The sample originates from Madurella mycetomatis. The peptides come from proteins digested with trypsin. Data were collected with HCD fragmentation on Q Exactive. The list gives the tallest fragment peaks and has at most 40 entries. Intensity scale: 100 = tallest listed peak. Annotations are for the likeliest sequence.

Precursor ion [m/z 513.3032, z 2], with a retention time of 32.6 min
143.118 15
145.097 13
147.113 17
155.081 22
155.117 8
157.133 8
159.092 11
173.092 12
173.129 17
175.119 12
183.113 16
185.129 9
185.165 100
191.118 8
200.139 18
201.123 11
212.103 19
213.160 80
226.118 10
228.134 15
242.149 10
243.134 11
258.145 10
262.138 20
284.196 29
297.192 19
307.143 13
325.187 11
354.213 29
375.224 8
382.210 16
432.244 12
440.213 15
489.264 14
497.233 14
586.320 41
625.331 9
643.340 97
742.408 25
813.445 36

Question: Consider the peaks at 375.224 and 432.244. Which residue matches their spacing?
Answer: For a gap of 57.020, the match is glycine (G), with residue mass 57.021.

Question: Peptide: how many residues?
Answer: 11 amino acid residues.

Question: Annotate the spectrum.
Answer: 147.113: y1 | 155.081: int GP | 157.133: int LA-CO | 185.129: int LA | 185.165: a2 | 212.103: int GPG | 213.160: b2 | 228.134: int AVG | 262.138: y2 | 284.196: b3 | 325.187: int AVGP | 375.224: y3 | 432.244: y4 | 440.213: int PGGLD | 489.264: y5 | 586.320: y6 | 625.331: y7-H2O | 643.340: y7 | 742.408: y8 | 813.445: y9

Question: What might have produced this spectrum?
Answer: VLAVGPGGLDK - 0.99

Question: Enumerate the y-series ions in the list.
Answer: y1, y2, y3, y4, y5, y6, y7, y8 and y9.

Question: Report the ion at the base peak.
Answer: m/z 185.165, ion a2, the first 2 residues (VL), charge 1+, minus CO.

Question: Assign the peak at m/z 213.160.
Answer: You are looking at b2 at m/z 213.160, which corresponds to the first 2 residues (VL), charge 1+.